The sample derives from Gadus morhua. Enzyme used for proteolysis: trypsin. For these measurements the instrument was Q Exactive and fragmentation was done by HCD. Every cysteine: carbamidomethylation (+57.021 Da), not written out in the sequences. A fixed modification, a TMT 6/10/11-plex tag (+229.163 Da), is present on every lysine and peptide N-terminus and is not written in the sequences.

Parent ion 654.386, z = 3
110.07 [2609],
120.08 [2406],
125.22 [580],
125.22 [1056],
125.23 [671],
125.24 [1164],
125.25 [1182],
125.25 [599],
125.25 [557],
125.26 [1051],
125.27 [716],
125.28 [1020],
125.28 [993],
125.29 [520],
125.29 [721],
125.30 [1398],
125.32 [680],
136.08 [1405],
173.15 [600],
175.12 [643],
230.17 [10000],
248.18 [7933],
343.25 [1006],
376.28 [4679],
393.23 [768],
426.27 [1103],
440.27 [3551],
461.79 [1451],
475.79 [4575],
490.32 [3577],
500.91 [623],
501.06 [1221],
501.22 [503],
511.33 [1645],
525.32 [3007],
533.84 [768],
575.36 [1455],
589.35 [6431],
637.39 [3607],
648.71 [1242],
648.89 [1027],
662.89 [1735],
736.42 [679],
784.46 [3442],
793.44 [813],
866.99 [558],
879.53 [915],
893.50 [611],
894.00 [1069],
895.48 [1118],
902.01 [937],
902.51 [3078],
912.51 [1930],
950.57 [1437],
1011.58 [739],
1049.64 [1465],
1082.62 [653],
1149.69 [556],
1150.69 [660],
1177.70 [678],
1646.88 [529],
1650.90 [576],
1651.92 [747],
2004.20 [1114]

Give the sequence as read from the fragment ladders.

A precursor at m/z 654.386 with charge 3+ means a neutral mass of 1960.136 Da.

From the C-terminus, the y series, with water plus one proton (19.018) as its origin:
y1 376.28: +357.26 = K(+229.16)
y2 490.32: +114.04 = N
y3 637.39: +147.07 = F
y4 784.46: +147.07 = F
y5 912.51: +128.05 = Q
y6 1011.58: +99.07 = V
y7 1082.62: +71.04 = A
From the last y ion to the intact peptide (MH+): 878.52 = a gap that this step does not resolve

b ladder (N-terminus first), start = proton (1.007):
b1 393.23: +392.22 = Y with the terminal +229.16
b3 879.53: +486.30 = a mass that would fit E + K(+229.16)
b4 950.57: +71.04 = A
b5 1049.64: +99.07 = V
b6 1177.70: +128.06 = Q

These singly charged ions give only part of the sequence: Y{486.30}AVQFFNK.

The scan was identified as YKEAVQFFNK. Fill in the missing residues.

Gap 486.30 -> K[TMT6plex]E (486.300)
Its calculated mass is 1960.139 Da, and the precursor gives 1960.136.

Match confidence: 99%
Fragment annotation:
immonium F: 120.08
immonium Y: 136.08
whole tag: 230.17
y1+: 376.28
b1+: 393.23
b3++: 440.27
b4++: 475.79
y2+: 490.32
b5++: 525.32
b6++: 589.35
y3+: 637.39
prec-NH3+++: 648.71
b7++: 662.89
b8++: 736.42
y4+: 784.46
b9++: 793.44
b3+: 879.53
y5-NH3+: 895.48
y5+: 912.51
b4+: 950.57
y6+: 1011.58
b5+: 1049.64
y7+: 1082.62
b6+: 1177.70